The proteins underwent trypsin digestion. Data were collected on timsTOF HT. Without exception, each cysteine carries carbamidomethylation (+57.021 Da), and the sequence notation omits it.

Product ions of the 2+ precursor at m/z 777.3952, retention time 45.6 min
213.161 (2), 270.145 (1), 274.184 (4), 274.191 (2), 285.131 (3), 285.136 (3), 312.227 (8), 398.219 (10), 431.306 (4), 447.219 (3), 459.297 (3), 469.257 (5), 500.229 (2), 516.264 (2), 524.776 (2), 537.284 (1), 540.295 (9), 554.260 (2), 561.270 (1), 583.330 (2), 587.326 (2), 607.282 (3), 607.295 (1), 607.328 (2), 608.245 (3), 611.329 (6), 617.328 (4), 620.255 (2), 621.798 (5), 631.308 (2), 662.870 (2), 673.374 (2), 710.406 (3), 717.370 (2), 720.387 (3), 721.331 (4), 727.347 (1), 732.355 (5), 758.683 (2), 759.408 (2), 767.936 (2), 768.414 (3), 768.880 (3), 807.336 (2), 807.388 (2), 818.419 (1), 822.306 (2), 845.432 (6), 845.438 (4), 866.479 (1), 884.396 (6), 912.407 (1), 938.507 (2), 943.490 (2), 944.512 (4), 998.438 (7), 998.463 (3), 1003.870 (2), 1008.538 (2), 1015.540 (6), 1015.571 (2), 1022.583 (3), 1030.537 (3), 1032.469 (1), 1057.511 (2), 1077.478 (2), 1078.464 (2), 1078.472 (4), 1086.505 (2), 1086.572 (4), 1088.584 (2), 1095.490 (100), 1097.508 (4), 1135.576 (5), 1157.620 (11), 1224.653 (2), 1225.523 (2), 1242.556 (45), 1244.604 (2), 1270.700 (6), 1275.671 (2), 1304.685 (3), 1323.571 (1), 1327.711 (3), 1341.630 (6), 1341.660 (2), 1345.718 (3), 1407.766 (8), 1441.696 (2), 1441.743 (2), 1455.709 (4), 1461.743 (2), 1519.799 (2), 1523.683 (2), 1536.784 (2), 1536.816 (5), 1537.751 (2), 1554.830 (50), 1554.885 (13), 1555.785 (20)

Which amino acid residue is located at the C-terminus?
It is arginine (R).

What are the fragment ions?
213.161 = b2, 274.184 = y2, 312.227 = b3, 431.306 = a4, 459.297 = b4, 607.282 = y5, 620.255 = internal-PNYNM, 721.331 = y6, 768.880 = precursor-NH3^2, 884.396 = y7, 998.438 = y8, 1077.478 = y9-H2O, 1078.464 = y9-NH3, 1095.490 = y9, 1225.523 = y10-NH3, 1242.556 = y10, 1341.630 = y11

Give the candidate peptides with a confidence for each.
VIVFPNYNMSDVR
Estimated probability: 0.99
Could also be: none found
Probably mixed in: FHIAAAVLDAVDQGK, 2+, precursor 777.92. Ions: 285.136 = b2, 398.219 = b3, 447.219 = y4, 469.257 = b4, 540.295 = b5, 611.329 = b6, 617.328 = y6, 732.355 = y7, 845.438 = y8, 938.507 = b9, 944.512 = y9, 1015.540 = y10, 1157.620 = y12, 1270.700 = y13, 1407.766 = y14